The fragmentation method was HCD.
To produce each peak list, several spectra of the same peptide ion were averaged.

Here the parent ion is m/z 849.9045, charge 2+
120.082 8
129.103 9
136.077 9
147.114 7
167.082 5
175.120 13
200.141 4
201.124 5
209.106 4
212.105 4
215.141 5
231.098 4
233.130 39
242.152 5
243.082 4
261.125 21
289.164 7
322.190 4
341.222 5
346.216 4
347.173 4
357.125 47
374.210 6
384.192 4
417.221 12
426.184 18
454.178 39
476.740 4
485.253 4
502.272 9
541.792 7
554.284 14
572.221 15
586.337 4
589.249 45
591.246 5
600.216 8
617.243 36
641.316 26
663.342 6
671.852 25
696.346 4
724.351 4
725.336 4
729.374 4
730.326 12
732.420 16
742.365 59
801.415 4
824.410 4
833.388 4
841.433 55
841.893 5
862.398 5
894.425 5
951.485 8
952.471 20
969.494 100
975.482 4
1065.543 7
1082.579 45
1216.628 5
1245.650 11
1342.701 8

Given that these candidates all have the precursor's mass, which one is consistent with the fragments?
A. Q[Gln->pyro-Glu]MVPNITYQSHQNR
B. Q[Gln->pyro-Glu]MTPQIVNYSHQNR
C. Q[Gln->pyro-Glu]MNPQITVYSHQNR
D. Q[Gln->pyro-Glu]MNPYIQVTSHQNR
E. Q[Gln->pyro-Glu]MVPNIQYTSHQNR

The answer is D. A count of matched b and y ions gives 6 for A, 6 for B, 11 for C, 19 for D and 7 for E.

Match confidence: 99%
Fragment ions: 969.494 is y8, 742.365 is y6, 841.433 is y7, 357.125 is b3, 1082.579 is y9, 589.249 is a5, 233.130 is PY-CO internal, 454.178 is b4, 617.243 is b5, 641.316 is y5, 671.852 is y11++, 261.125 is PY internal, 952.471 is y8-NH3, 426.184 is a4, 554.284 is y4, 175.120 is y1, 730.326 is b6, 417.221 is y3, 1245.650 is y10, 136.077 is Y immonium, 502.272 is PYIQ internal, 951.485 is y8-H2O, 600.216 is b5-NH3, 1342.701 is y11, 1065.543 is y9-NH3, 289.164 is y2, 541.792 is y9++, 374.210 is PYI internal, 663.342 is y11-NH3++, 341.222 is IQV internal, 242.152 is IQ internal, 201.124 is VT internal, 824.410 is y7-NH3, 725.336 is y6-NH3, 476.740 is y8-NH3++, 243.082 is b2, 485.253 is y8++, 212.105 is NP internal, 724.351 is y6-H2O